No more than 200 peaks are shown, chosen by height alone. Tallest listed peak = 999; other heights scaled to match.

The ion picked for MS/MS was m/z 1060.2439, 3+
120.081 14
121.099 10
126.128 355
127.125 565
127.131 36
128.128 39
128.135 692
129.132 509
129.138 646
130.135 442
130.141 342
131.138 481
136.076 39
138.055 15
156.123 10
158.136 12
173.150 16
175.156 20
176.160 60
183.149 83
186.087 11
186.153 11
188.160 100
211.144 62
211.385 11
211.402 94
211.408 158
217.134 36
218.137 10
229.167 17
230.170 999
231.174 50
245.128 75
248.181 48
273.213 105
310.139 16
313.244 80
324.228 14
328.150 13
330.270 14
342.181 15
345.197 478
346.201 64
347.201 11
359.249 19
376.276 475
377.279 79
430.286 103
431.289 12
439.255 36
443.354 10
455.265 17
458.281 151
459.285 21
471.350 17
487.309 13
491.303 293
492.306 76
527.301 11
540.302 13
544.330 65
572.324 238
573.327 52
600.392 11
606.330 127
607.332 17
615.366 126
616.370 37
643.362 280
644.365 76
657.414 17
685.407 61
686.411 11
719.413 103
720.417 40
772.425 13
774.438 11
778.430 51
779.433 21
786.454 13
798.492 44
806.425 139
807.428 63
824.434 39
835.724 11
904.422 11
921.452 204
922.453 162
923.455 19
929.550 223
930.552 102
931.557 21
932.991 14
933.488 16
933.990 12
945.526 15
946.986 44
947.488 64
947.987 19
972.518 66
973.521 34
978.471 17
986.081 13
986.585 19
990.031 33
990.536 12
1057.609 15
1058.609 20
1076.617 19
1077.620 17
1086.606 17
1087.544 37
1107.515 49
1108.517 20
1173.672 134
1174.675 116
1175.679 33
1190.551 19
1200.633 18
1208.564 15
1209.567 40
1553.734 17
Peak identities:
  376.276 y1 +K(tmt)
  491.303 y2 +D
  606.330 y3 +D
  719.413 y4 +I
  929.550 y6 +PI
  1076.617 y7 +F
  1173.672 y8 +P
  986.081 y13^2
  345.197 b1 +(tmt)-D
  458.281 b2 +I
  572.324 b3 +N
  643.362 b4 +A
  806.425 b5 +Y
  921.452 b6 +N(deam)
  978.471 b7 +G
  1107.515 b8 +E
  1208.564 b9 +T
  946.986 b13^2
  359.249 y1-NH3
  1058.609 y7-H2O
  904.422 b6-NH3
  1190.551 b9-H2O
  430.286 a2
  544.330 a3
  615.366 a4
  778.430 a5
  183.149 int LP-CO
  186.087 int NA
  211.144 int LP
  217.134 int PF-CO
  245.128 int PF
  310.139 int ETP-H2O
  324.228 int PII
  328.150 int ETP
  342.181 int PFP
  439.255 int PIID
  443.354 int K(tmt)L-CO
  455.265 int LPFP
  471.350 int K(tmt)L
  487.309 int EK(tmt)
  600.392 int EK(tmt)L
  685.407 int PTEK(tmt)
  798.492 int PTEK(tmt)L
  120.081 imm. F
  136.076 imm. Y
  230.170 tag ion
  126.128 tag reporter
  127.125 tag reporter
  127.131 tag reporter
  128.128 tag reporter
  128.135 tag reporter
  129.132 tag reporter
  129.138 tag reporter
  130.135 tag reporter
  130.141 tag reporter
  131.138 tag reporter
  218.137 int PF-CO isotope
  231.174 tag ion isotope
  346.201 b1 isotope
  347.201 b1 2nd isotope
  377.279 y1 isotope
  431.289 a2 isotope
  459.285 b2 isotope
  492.306 y2 isotope
  573.327 b3 isotope
  607.332 y3 isotope
  616.370 a4 isotope
  644.365 b4 isotope
  686.411 int PTEK(tmt) isotope
  720.417 y4 isotope
  779.433 a5 isotope
  807.428 b5 isotope
  922.453 b6 isotope
  923.455 b6 2nd isotope
  930.552 y6 isotope
  931.557 y6 2nd isotope
  947.488 b13^2 isotope
  947.987 b13^2 2nd isotope
  986.585 y13^2 isotope
  1077.620 y7 isotope
  1108.517 b8 isotope
  1174.675 y8 isotope
  1175.679 y8 2nd isotope
Putative peptide: (tmt)-DINAYN(deam)GETPTEK(tmt)LPFPIIDDK(tmt) [very strong, 99%]
Theoretical neutral mass: 3177.7054 Da
Precursor mass error: +1.4 ppm
Backbone bonds with an ion: 17 of 21
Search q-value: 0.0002
Protein match: Peroxiredoxin-6 (Prdx6, O08709)
Residues: 85-106
Organism: Mus musculus
Neutral mass: 3177.710 Da
Stretches of unproven order: P10-K13, P17-I18

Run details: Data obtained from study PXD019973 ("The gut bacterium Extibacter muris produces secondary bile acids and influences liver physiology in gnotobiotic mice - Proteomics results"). The sample analysed here came from Mus musculus. Conditions of this sample: material: liver. enzyme=trypsin. Source instrument: Q Exactive HF.